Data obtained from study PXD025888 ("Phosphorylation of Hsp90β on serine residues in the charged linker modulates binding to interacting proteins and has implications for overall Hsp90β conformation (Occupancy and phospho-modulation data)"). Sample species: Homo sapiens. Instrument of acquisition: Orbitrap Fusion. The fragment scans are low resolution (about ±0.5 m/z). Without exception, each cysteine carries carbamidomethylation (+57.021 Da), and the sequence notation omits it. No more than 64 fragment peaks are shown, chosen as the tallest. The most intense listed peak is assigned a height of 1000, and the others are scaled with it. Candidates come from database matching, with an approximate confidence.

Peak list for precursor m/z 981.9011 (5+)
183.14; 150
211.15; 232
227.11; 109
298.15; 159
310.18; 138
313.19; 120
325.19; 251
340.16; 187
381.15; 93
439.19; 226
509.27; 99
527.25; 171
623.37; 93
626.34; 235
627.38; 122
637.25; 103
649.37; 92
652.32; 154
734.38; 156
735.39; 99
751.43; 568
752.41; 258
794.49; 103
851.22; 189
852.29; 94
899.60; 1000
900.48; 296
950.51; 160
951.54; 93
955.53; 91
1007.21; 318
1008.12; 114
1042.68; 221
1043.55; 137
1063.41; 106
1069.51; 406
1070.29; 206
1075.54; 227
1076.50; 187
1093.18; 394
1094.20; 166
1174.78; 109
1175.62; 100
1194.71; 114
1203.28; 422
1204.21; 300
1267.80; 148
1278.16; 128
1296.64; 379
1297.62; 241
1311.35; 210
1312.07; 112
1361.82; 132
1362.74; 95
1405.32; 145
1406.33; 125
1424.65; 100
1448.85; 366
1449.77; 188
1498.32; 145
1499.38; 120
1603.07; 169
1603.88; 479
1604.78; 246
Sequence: LAQPNQVPVQPEATQVPLVSSTSEGYTASQPLYQPSHATEQR[Label:13C(6)15N(4)]PQK[Label:13C(6)15N(2)]
Probability: 99%
Mods: a heavy SILAC label on R42 and a heavy SILAC label on K45; Molecular formula: C201[13C]12H336N54[15N]6O72; Mass error: -0.2 ppm; Share of listed intensity explained: 53%; From protein: Caprin-1 (CAPRIN1, Q14444); Position in protein: 417-461; Organism: Homo sapiens; Observed mass: 4904.469 Da; Order not shown by the fragments: L1-Q3, P4-Q6, P8-Q10, P11-V16, P17-L18, S29-L32, P35-K45
Identified fragments: 313.19 is b3, 652.32 is b6, 734.38 is b7-NH3, 751.43 is b7, 752.41 is b7 iso1, 794.49 is y13^2, 851.22 is y14^2 or b16^2, 899.60 is y15^2 or b17^2, 1007.21 is y17^2, 1042.68 is y18^2, 1069.51 is y29^3, 1075.54 is b10, 1076.50 is b10 iso1, 1093.18 is y19^2, 1174.78 is y20^2, 1203.28 is y21^2, 1267.80 is y22^2, 1296.64 is y11, 1297.62 is y11 iso1, 1311.35 is y23^2, 1361.82 is y24^2, 1405.32 is y25^2, 1424.65 is y12, 1448.85 is y26^2, 1498.32 is y27^2, 1603.07 is y29^2 or b31^2